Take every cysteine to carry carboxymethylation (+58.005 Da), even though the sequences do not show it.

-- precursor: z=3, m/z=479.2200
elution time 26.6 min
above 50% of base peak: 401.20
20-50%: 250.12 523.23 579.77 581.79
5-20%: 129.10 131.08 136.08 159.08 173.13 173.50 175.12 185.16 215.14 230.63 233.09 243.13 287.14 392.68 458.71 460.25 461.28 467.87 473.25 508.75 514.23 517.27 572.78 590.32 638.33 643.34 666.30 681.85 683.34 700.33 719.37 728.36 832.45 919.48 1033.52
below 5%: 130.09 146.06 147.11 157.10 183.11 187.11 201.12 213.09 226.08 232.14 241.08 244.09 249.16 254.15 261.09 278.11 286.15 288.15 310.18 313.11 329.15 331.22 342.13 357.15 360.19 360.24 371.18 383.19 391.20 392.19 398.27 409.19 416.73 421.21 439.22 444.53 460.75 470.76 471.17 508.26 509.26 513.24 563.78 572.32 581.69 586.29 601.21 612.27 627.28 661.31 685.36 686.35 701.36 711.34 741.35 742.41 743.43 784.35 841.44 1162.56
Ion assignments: y1 = 175.12, y2 = 331.22, y3^2 = 230.63, y4^2 = 288.15, y6^2 = 401.20, y7^2 = 458.71, y8^2 = 523.23, y9^2 = 579.77, y10^2 = 661.31, b2 = 278.11, b3 = 391.20, y6-17 = 784.35, y6-18^2 = 392.19, y6-17^2 = 392.68, y8-18^2 = 514.23, b2-17 = 261.09, a2 = 250.12, int(DP) = 213.09, int(LE-28) = 215.14, int(LE) = 243.13, int(EDP) = 342.13, int(EDPE) = 471.17, int(PEDER) = 627.28, Y immonium = 136.08
Leading candidate: NYLEDPEDERR - confident, 99%
Calculated mass: 1434.6375 Da
Precursor mass error: +0.4 ppm
Protein: Calcium-transporting ATPase (A0A8D0TBQ1)
Location: 987-997
Measured neutral mass: 1434.638 Da
Order not fixed by the main ion series: P6-E7
Further peaks fit a co-eluting peptide: ASLENSLEETKGR, 3+, precursor 478.58. Ions: b2 = 159.08, y2 = 232.14, y3 = 360.24, y4 = 461.28, y5 = 590.32, y6 = 719.37, y7 = 832.45, y8 = 919.48, y9 = 1033.52

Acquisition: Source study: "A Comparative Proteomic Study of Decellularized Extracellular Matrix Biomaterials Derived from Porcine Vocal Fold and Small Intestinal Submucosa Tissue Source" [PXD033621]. The sample was sourced from Sus scrofa. The sample: material: vocal fold; treatment: native (not decellularized). Digestion of the proteins employed trypsin. Mass spectrometer used: Orbitrap Fusion.